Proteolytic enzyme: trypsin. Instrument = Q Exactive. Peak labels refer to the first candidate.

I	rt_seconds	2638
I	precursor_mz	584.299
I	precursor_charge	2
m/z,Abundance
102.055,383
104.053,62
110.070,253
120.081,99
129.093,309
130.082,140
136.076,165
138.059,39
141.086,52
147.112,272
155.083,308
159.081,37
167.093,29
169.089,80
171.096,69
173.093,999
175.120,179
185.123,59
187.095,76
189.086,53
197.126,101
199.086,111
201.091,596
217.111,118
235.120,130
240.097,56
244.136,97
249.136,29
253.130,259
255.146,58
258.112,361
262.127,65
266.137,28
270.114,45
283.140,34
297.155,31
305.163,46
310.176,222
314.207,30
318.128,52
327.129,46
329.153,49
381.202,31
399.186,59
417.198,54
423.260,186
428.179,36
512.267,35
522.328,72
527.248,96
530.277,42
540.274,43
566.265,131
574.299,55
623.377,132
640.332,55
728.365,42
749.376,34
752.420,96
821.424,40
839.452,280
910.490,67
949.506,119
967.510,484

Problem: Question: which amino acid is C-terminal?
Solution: K, that is, lysine.

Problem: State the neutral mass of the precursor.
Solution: Taking the proton mass 1.00728 off the m/z and then multiplying by 2 gives 1166.583 Da.

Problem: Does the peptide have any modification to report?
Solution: Negative.

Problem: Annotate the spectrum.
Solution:
173.093,a2
967.510,y9
102.055,immonium E
258.112,b3
839.452,y7
147.112,y1
310.176,y2
423.260,y3
136.076,immonium Y
623.377,y5
949.506,y9-H2O
752.420,y6
522.328,y4
910.490,y8
240.097,b3-H2O
417.198,internal-SETV
318.128,internal-SET
314.207,internal-TVL

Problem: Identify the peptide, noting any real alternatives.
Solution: AEGASETVLYK
Match confidence: 99%

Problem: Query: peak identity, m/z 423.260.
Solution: Assignment for m/z 423.260: y3, i.e. the last 3 residues (LYK), charge 1+.

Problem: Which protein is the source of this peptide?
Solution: Phenylalanine--tRNA ligase beta subunit (FARSB, Q5ZJ61), residues 54 to 64.

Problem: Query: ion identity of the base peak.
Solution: m/z 173.093 represents a2, namely the first 2 residues (AE), charge 1+, minus CO.

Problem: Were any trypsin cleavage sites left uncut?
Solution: None.